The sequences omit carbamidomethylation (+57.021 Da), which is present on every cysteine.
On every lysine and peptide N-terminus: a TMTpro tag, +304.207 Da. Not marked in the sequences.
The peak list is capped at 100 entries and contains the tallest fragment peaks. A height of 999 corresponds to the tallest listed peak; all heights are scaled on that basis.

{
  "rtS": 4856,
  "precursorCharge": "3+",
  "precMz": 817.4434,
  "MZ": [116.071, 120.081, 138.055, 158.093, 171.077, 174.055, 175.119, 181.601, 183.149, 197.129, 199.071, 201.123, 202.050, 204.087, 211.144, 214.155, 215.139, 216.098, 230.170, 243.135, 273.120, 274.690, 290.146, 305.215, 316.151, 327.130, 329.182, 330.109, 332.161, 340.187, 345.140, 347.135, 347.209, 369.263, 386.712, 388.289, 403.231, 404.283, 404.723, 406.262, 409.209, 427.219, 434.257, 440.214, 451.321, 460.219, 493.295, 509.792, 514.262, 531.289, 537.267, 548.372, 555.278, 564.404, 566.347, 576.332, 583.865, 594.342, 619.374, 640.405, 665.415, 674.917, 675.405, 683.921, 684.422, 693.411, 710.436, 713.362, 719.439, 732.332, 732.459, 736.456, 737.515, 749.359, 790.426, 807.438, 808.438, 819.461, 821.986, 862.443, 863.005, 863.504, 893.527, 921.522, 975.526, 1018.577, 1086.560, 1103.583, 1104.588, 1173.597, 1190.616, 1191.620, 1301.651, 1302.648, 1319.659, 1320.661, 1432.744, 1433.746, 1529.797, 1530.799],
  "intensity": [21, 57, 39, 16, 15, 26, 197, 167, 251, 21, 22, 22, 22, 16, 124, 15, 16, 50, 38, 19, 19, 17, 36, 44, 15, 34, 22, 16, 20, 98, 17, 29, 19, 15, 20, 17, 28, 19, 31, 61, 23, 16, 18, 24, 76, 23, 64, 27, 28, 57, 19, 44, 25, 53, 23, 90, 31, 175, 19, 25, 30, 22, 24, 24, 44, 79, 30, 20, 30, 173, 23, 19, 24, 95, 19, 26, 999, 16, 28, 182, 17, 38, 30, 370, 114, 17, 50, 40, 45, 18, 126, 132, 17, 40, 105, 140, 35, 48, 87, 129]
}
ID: TSTVDLPIESQLLW[+31.9898]QLDR (highly likely)
PTMs: dioxidation on W14
Precursor mass error: +2.4 ppm
Cleavages seen: 17 of 17
From protein: Heat shock 70 kDa protein 4 (Hspa4, Q571M2)
Position in protein: 664-681
Order not fixed by the main ion series: none
Fragment ions: y1 = 175.119, y2 = 290.146, y3 = 403.231, y4 = 531.289, y5 = 749.359, y6 = 862.443, y7 = 975.526, y8 = 1103.583, y9 = 1190.616, y10 = 1319.659, y11 = 1432.744, y12 = 1529.797, b1 = 406.262, b2 = 493.295, b3 = 594.342, b4 = 693.411, b5 = 808.438, b6 = 921.522, b7 = 1018.577, y1-NH3 = 158.093, y2-NH3 = 273.120, y4-NH3 = 514.262, y5-NH3 = 732.332, y8-NH3 = 1086.560, y9-NH3 = 1173.597, y10-H2O = 1301.651, b3-H2O = 576.332, b4-H2O = 675.405, b5-H2O = 790.426, a3 = 566.347, a4 = 665.415, a6 = 893.527, int(LP-CO) = 183.149, int(TV) = 201.123, int(LP) = 211.144, int(IE-CO) = 215.139, int(SQ) = 216.098, int(IE) = 243.135, int(TVD) = 316.151, int(ESQ-H2O) = 327.130, int(SQL) = 329.182, int(LW[+31.9898]) = 332.161, int(PIE) = 340.187, int(ESQ) = 345.140, int(W[+31.9898]Q) = 347.135, int(PIES) = 427.219, int(LW[+31.9898]Q) = 460.219, int(PIESQ) = 555.278, whole tag = 305.215, y8 13C = 1104.588, y9 13C = 1191.620, y10 13C = 1320.661, y11 13C = 1433.746, y12 13C = 1530.799

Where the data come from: Material from Mus musculus was analysed. Reduction, alkylation, SP3 cleanup, trypsin/Lys-C digestion, TMTpro-16plex labelling, pooling, basic pH reverse-phase fractionation (24 fractions, 12 analysed), stage-tip desalting, LC-MS/MS on Orbitrap Eclipse. Experimental condition: multiplex: pooled TMTpro-16plex channels of mixed experimental conditions. Digestion: trypsin. Run on Orbitrap Eclipse, fragmented with HCD.